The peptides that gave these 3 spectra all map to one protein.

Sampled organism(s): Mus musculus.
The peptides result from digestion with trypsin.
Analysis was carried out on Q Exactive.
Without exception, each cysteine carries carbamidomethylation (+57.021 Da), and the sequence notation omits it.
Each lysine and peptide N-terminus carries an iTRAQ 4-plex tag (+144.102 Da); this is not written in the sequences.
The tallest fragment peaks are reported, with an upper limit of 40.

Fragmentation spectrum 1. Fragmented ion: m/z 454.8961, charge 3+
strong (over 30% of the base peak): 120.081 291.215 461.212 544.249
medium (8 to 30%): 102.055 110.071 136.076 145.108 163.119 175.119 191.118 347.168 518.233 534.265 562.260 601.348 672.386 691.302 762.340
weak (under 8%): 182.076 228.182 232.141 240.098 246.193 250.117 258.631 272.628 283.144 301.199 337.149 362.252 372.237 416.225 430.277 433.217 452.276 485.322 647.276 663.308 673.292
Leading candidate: SDNTEAFYK
How sure: near certain
Matched peaks: 102.055 is immonium E | 120.081 is immonium F | 136.076 is immonium Y | 145.108 is cleaved tag | 232.141 is b1 | 291.215 is y1 | 347.168 is b2 | 433.217 is a3 | 461.212 is b3 | 534.265 is a4 | 544.249 is b4-H2O | 562.260 is b4 | 601.348 is y3 | 663.308 is a5 | 672.386 is y4 | 673.292 is b5-H2O | 691.302 is b5 | 762.340 is b6

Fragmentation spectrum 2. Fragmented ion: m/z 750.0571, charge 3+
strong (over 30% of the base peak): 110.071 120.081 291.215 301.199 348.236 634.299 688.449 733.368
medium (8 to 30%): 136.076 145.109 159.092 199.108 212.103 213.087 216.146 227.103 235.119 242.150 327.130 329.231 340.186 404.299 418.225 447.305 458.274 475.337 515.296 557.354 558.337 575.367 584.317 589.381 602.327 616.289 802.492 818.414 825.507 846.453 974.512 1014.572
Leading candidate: ICSEVLQMEPDNVNALK
How sure: near certain
Matched peaks: 145.109 is cleaved tag | 199.108 is int(EP-CO) | 213.087 is int(PD) | 227.103 is int(EP) | 242.150 is int(LQ) | 291.215 is y1 | 327.130 is int(PDN) | 404.299 is y2 | 418.225 is b2 | 475.337 is y3 | 589.381 is y4 | 616.289 is b4-H2O | 634.299 is b4 | 688.449 is y5 | 733.368 is b5 | 802.492 is y6 | 846.453 is b6 | 974.512 is b7 | 1014.572 is y8

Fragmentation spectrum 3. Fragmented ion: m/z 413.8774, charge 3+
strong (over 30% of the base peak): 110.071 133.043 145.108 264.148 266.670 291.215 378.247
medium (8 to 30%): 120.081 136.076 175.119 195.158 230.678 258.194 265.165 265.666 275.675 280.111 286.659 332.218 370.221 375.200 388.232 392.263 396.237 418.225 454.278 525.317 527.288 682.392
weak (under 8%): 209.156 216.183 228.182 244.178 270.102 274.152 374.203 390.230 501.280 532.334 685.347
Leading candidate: ICHCFSK
How sure: near certain
Matched peaks: 110.071 is immonium H | 120.081 is immonium F | 133.043 is immonium C(cam) | 145.108 is cleaved tag | 258.194 is b1 | 291.215 is y1 | 378.247 is y2 | 390.230 is a2 | 418.225 is b2 | 525.317 is y3 | 527.288 is a3 | 685.347 is y4

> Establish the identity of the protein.
DnaJ homolog subfamily C member 3 (Dnajc3, Q91YW3).

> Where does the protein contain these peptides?
SDNTEAFYK (219-227), ICHCFSK (312-318), ICSEVLQMEPDNVNALK (328-344).

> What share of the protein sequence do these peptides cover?
Sequence coverage: 33/504 residues, 7%.